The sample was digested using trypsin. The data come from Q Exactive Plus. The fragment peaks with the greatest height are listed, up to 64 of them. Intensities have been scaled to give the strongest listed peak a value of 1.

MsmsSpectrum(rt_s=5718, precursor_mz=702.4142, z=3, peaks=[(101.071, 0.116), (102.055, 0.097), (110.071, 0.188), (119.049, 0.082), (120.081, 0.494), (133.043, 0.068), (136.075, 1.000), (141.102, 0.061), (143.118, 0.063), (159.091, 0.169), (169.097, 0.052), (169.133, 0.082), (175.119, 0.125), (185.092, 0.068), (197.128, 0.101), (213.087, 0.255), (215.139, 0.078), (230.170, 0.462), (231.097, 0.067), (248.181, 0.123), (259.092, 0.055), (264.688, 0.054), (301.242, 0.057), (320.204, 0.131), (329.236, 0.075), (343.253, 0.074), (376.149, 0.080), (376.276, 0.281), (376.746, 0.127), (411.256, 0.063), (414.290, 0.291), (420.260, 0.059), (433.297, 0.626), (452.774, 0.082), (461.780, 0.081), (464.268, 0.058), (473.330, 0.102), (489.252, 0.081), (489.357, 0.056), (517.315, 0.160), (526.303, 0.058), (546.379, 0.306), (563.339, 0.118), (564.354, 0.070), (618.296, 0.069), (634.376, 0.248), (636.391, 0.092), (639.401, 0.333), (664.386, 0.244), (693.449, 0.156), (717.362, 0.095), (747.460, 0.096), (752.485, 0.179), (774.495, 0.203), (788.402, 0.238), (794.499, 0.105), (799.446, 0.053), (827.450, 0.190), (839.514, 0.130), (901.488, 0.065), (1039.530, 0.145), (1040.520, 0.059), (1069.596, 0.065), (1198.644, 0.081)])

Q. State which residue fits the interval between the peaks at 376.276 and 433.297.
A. Difference 57.021, in line with glycine (G) (residue mass 57.021).

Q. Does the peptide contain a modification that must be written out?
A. Yes, the peptide carries a TMT 6/10/11-plex tag on the N-terminus and a TMT 6/10/11-plex tag on K15.

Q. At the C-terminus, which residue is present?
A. Lysine, K.

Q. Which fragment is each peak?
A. y1 +K(tmt) 376.276, y2 +G 433.297, y3 +L 546.379, y4 +F 693.449, y5 +T 794.499, b1 +(tmt)-L 343.253, b2 +A 414.290, b4 +PQ 639.401, b5 +L 752.485, b6 +S 839.514, b8 +TE 1069.596, b9 +E 1198.644, immonium Q 101.071, immonium E 102.055, immonium F 120.081, tag ion 230.170

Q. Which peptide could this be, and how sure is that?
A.
* (tmt)-LAPQLSTEELTFLGK(tmt) (prob. 99%)